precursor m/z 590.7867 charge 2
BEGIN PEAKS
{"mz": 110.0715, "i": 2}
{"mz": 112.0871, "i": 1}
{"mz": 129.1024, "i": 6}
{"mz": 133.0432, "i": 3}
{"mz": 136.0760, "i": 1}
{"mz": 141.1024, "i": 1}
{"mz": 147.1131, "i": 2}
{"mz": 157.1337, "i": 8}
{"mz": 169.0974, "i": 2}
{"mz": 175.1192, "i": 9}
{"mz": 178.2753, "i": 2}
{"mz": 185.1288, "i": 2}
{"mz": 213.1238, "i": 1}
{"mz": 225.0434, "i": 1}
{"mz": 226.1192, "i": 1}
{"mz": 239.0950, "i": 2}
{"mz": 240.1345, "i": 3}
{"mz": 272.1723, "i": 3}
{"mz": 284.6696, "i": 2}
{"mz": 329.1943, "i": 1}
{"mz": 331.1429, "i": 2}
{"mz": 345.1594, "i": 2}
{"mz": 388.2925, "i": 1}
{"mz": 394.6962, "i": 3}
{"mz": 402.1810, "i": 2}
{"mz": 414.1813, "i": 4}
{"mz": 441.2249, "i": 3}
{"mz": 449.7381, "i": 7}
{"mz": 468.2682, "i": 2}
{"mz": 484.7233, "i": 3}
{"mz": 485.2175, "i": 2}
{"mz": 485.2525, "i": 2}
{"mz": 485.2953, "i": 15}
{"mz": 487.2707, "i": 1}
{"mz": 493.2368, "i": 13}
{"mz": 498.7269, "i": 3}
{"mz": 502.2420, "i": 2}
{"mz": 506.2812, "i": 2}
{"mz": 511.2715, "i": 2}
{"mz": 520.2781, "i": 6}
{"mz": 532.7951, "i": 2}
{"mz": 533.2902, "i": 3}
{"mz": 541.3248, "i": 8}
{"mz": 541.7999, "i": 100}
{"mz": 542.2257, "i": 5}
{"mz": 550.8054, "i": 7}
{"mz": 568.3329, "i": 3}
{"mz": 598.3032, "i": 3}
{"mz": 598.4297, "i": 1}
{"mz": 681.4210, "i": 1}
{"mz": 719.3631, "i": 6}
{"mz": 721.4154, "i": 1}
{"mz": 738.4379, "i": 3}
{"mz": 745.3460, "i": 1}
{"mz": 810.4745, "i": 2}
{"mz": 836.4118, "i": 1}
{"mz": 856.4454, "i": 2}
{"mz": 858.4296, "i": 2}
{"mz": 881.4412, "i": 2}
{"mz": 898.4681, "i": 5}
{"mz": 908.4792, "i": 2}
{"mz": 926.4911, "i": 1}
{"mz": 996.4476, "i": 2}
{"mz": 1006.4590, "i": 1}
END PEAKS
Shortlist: {"AIC(cam)GLT(ph)PGRR": "high, 99%"}
Mods: carbamidomethylation on C3 and phosphorylation on T6 | Formula: C45H82N17O16PS | Calculated monoisotopic mass: 1179.5584 Da | Error: +0.4 ppm | Matched intensity: 61%
Annotated peaks:
BEGIN PEAKS
{"mz": 110.0715, "i": 2} [?]
{"mz": 112.0871, "i": 1} [imm(R-NH3)]
{"mz": 129.1024, "i": 6} [?]
{"mz": 133.0432, "i": 3} [imm(C(cam))]
{"mz": 136.0760, "i": 1} [?]
{"mz": 141.1024, "i": 1} [?]
{"mz": 147.1131, "i": 2} [?]
{"mz": 157.1337, "i": 8} [a2]
{"mz": 169.0974, "i": 2} [?]
{"mz": 175.1192, "i": 9} [y1]
{"mz": 178.2753, "i": 2} [?]
{"mz": 185.1288, "i": 2} [b2]
{"mz": 213.1238, "i": 1} [?]
{"mz": 225.0434, "i": 1} [?]
{"mz": 226.1192, "i": 1} [?]
{"mz": 239.0950, "i": 2} [?]
{"mz": 240.1345, "i": 3} [?]
{"mz": 272.1723, "i": 3} [?]
{"mz": 284.6696, "i": 2} [y5-H3PO4^2]
{"mz": 329.1943, "i": 1} [?]
{"mz": 331.1429, "i": 2} [internal IC(cam)G]
{"mz": 345.1594, "i": 2} [b3]
{"mz": 388.2925, "i": 1} [?]
{"mz": 394.6962, "i": 3} [?]
{"mz": 402.1810, "i": 2} [b4]
{"mz": 414.1813, "i": 4} [?]
{"mz": 441.2249, "i": 3} [?]
{"mz": 449.7381, "i": 7} [y8-H3PO4^2]
{"mz": 468.2682, "i": 2} [y4-NH3]
{"mz": 484.7233, "i": 3} [?]
{"mz": 485.2175, "i": 2} [?]
{"mz": 485.2525, "i": 2} [?]
{"mz": 485.2953, "i": 15} [y4]
{"mz": 487.2707, "i": 1} [?]
{"mz": 493.2368, "i": 13} [?]
{"mz": 498.7269, "i": 3} [y8^2]
{"mz": 502.2420, "i": 2} [?]
{"mz": 506.2812, "i": 2} [y9-H3PO4^2]
{"mz": 511.2715, "i": 2} [?]
{"mz": 520.2781, "i": 6} [?]
{"mz": 532.7951, "i": 2} [?]
{"mz": 533.2902, "i": 3} [?]
{"mz": 541.3248, "i": 8} [?]
{"mz": 541.7999, "i": 100} [precursor-H3PO4^2]
{"mz": 542.2257, "i": 5} [?]
{"mz": 550.8054, "i": 7} [?]
{"mz": 568.3329, "i": 3} [y5-H3PO4]
{"mz": 598.3032, "i": 3} [b6-H3PO4]
{"mz": 598.4297, "i": 1} [?]
{"mz": 681.4210, "i": 1} [y6-H3PO4]
{"mz": 719.3631, "i": 6} [?]
{"mz": 721.4154, "i": 1} [?]
{"mz": 738.4379, "i": 3} [y7-H3PO4]
{"mz": 745.3460, "i": 1} [?]
{"mz": 810.4745, "i": 2} [?]
{"mz": 836.4118, "i": 1} [y7]
{"mz": 856.4454, "i": 2} [?]
{"mz": 858.4296, "i": 2} [?]
{"mz": 881.4412, "i": 2} [?]
{"mz": 898.4681, "i": 5} [y8-H3PO4]
{"mz": 908.4792, "i": 2} [b9-H3PO4]
{"mz": 926.4911, "i": 1} [?]
{"mz": 996.4476, "i": 2} [y8]
{"mz": 1006.4590, "i": 1} [b9]
END PEAKS

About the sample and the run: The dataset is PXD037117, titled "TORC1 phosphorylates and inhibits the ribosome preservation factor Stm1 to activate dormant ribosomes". Species listed for the study: Saccharomyces cerevisiae and Homo sapiens. The sample: extract: phosphopeptides (Fe(III)-IMAC enrichment). The spectra were recorded on Orbitrap Fusion Lumos.